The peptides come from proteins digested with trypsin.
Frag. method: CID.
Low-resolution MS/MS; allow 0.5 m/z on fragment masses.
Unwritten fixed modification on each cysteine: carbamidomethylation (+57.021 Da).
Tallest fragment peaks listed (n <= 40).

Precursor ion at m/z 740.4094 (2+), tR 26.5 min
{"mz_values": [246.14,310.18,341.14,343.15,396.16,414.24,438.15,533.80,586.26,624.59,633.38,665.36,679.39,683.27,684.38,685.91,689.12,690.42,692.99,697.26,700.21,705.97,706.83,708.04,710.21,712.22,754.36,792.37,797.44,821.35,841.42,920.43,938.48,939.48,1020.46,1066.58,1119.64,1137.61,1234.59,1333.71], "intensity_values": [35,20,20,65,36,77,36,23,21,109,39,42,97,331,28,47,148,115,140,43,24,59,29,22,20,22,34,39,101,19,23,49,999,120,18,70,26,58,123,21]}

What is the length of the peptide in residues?
A total of 14 residues.

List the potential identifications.
TLQAKPSAPPQDVK 0.99

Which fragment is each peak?
246.14 (y2) | 396.16 (b4-H2O) | 414.24 (b4) | 533.80 (y10++) | 586.26 (y5) | 624.59 (y12-H2O++) | 633.38 (y12++) | 665.36 (y6-H2O) | 683.27 (y6) | 684.38 (y6 13C) | 754.36 (y7) | 797.44 (b8) | 841.42 (y8) | 920.43 (y9-H2O) | 938.48 (y9) | 939.48 (y9 13C) | 1066.58 (y10) | 1137.61 (y11) | 1234.59 (b12) | 1333.71 (b13)

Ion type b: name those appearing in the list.
b4, b8, b12 and b13.

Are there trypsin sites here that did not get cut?
Count: 0.

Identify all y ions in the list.
y2, y5, y6, y7, y8, y9, y10, y11 and y12.

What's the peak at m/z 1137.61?
For m/z 1137.61, the assignment is y11: the last 11 residues (AKPSAPPQDVK), charge 1+.